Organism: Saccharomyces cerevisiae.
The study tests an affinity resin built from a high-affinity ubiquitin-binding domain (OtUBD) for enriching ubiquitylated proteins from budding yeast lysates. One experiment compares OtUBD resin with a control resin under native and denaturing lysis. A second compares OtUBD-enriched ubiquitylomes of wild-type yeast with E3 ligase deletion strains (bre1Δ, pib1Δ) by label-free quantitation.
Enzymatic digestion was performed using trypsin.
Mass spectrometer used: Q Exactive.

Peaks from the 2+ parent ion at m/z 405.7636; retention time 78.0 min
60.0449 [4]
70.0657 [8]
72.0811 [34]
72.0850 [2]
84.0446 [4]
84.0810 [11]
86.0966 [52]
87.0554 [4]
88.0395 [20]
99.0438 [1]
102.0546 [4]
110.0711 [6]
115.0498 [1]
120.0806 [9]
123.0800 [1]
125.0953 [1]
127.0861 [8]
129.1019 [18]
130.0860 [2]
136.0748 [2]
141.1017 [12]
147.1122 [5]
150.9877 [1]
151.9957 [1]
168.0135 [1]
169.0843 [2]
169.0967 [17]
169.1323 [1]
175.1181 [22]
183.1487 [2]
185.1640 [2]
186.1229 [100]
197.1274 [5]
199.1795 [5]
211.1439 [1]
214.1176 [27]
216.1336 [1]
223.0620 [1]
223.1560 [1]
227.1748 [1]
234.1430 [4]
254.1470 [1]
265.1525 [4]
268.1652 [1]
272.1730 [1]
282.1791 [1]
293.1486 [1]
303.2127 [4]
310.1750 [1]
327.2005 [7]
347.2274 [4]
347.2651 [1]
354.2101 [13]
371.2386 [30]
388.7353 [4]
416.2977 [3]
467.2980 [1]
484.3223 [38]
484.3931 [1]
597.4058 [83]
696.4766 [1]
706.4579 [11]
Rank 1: NVILPVR [0.99]
Modified residues: none | Formula: C37H67N11O9 | Monoisotopic mass: 809.5123 Da | Explained intensity: 71% | Taxon: Saccharomyces cerevisiae | Order not fixed by the main ion series: P5-V6
Annotated peaks:
60.0449 [4] <unknown>
70.0657 [8] <P immonium>
72.0811 [34] <V immonium>
72.0850 [2] <unknown>
84.0446 [4] <unknown>
84.0810 [11] <unknown>
86.0966 [52] <L/I immonium>
87.0554 [4] <a(1)>
88.0395 [20] <unknown>
99.0438 [1] <unknown>
102.0546 [4] <unknown>
110.0711 [6] <unknown>
115.0498 [1] <unknown>
120.0806 [9] <unknown>
123.0800 [1] <unknown>
125.0953 [1] <unknown>
127.0861 [8] <unknown>
129.1019 [18] <unknown>
130.0860 [2] <unknown>
136.0748 [2] <unknown>
141.1017 [12] <unknown>
147.1122 [5] <unknown>
150.9877 [1] <unknown>
151.9957 [1] <unknown>
168.0135 [1] <unknown>
169.0843 [2] <unknown>
169.0967 [17] <unknown>
169.1323 [1] <internal-PV-CO>
175.1181 [22] <y(1)>
183.1487 [2] <internal-LP-CO>
185.1640 [2] <unknown>
186.1229 [100] <a(2)>
197.1274 [5] <internal-PV>
199.1795 [5] <internal-IL-CO>
211.1439 [1] <internal-LP>
214.1176 [27] <b(2)>
216.1336 [1] <unknown>
223.0620 [1] <unknown>
223.1560 [1] <unknown>
227.1748 [1] <internal-IL>
234.1430 [4] <unknown>
254.1470 [1] <unknown>
265.1525 [4] <unknown>
268.1652 [1] <unknown>
272.1730 [1] <unknown>
282.1791 [1] <unknown>
293.1486 [1] <unknown>
303.2127 [4] <unknown>
310.1750 [1] <b(3)-NH3>
327.2005 [7] <b(3)>
347.2274 [4] <unknown>
347.2651 [1] <unknown>
354.2101 [13] <y(3)-NH3>
371.2386 [30] <y(3)>
388.7353 [4] <unknown>
416.2977 [3] <unknown>
467.2980 [1] <y(4)-NH3>
484.3223 [38] <y(4)>
484.3931 [1] <unknown>
597.4058 [83] <y(5)>
696.4766 [1] <y(6)>
706.4579 [11] <unknown>